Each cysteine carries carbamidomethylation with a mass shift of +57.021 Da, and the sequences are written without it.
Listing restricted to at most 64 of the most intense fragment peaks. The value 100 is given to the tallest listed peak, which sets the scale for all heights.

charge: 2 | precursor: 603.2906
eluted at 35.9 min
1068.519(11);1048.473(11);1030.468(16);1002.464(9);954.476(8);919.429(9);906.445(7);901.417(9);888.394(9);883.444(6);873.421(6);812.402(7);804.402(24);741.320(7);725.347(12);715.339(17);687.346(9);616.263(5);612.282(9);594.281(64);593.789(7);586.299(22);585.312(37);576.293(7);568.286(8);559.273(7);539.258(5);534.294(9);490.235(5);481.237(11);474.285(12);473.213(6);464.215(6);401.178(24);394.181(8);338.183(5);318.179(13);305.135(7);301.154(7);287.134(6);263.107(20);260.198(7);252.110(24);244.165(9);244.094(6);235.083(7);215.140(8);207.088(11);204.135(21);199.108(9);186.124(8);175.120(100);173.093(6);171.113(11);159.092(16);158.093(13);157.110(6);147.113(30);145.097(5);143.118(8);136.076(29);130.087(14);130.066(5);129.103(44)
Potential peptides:
1) HNAASIMYNGK (prob. 0.99)
Modifications: none | Chemical formula: C51H80N16O16S | Precursor error: +0.6 ppm | Matched intensity: 42% | Cleavages seen: 9 of 10 | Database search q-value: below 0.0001 | Protein's organism: Bombyx mori | Observed mass: 1204.567 Da
Marked peaks:
1068.519(11) "y10";1048.473(11) "n/a";1030.468(16) "n/a";1002.464(9) "b9";954.476(8) "y9";919.429(9) "n/a";906.445(7) "n/a";901.417(9) "n/a";888.394(9) "b8";883.444(6) "y8";873.421(6) "n/a";812.402(7) "y7";804.402(24) "n/a";741.320(7) "n/a";725.347(12) "b7";715.339(17) "n/a";687.346(9) "n/a";616.263(5) "n/a";612.282(9) "y5";594.281(64) "prec-H2O++";593.789(7) "n/a";586.299(22) "n/a";585.312(37) "n/a";576.293(7) "b6-H2O";568.286(8) "n/a";559.273(7) "n/a";539.258(5) "n/a";534.294(9) "n/a";490.235(5) "n/a";481.237(11) "y4";474.285(12) "n/a";473.213(6) "n/a";464.215(6) "y4-NH3";401.178(24) "n/a";394.181(8) "b4";338.183(5) "n/a";318.179(13) "y3";305.135(7) "b3-H2O";301.154(7) "y3-NH3";287.134(6) "n/a";263.107(20) "n/a";260.198(7) "n/a";252.110(24) "b2";244.165(9) "n/a";244.094(6) "n/a";235.083(7) "b2-NH3";215.140(8) "n/a";207.088(11) "n/a";204.135(21) "y2";199.108(9) "n/a";186.124(8) "y2-H2O";175.120(100) "n/a";173.093(6) "n/a";171.113(11) "n/a";159.092(16) "n/a";158.093(13) "n/a";157.110(6) "n/a";147.113(30) "y1";145.097(5) "n/a";143.118(8) "n/a";136.076(29) "imm Y";130.087(14) "y1-NH3";130.066(5) "n/a";129.103(44) "y1-H2O"

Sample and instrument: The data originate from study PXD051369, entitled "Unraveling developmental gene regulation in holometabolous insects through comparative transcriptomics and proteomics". The sample is from Bombyx mori. Recorded for this sample: material: whole animal; time: pupa, day 3 post-pupation; stage: pupa. Proteolysis: trypsin. Instrument: Orbitrap Exploris 480; fragmentation: HCD.